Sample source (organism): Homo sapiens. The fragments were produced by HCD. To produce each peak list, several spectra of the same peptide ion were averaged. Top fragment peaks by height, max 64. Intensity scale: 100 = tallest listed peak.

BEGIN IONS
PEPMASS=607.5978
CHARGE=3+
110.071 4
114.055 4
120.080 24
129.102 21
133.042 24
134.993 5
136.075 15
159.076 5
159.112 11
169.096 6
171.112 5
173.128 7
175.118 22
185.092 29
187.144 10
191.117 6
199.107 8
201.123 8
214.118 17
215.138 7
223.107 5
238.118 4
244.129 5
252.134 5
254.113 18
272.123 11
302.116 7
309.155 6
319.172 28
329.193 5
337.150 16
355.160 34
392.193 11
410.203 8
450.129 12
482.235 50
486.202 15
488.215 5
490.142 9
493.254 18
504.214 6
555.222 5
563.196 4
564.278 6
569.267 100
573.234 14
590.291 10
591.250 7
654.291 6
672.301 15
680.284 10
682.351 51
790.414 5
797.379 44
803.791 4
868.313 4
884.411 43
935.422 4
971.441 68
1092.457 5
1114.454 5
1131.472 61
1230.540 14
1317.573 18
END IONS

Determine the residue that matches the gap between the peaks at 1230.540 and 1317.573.
Observed 87.033, residue mass 87.032, matched to serine (S).

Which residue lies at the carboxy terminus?
Residue: arginine (R).

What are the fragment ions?
175.118: y1 | 319.172: y3 | 482.235: y4 | 569.267: y5 | 682.351: y6 | 797.379: y7 | 884.411: y8 | 971.441: y9 | 1131.472: y10 | 1230.540: y11 | 1317.573: y12 | 114.055: b1 | 185.092: b2 | 272.123: b3 | 504.214: b5 | 591.250: b6 | 1114.454: y10-NH3 | 254.113: b3-H2O | 355.160: b4-H2O | 486.202: b5-H2O | 573.234: b6-H2O | 672.301: b7-H2O | 244.129: a3 | 159.076: int(AS) | 173.128: int(LS-CO) | 201.123: int(LS) | 450.129: int(C(+57.02)SSD) | 133.042: immonium C(cam) | 136.075: immonium Y

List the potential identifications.
(+42.01)-AASTMSVC(+57.02)SSDLSYGSR
Confidence in the match: near certain, 99%

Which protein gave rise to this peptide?
Keratin-associated protein 10-6 (KRTAP10-6, P60371), residues 2 to 18; it is shared, with other genes numbering 1.

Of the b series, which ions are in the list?
b1, b2, b3, b5 and b6.

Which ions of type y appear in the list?
y1, y3, y4, y5, y6, y7, y8, y9, y10, y11 and y12.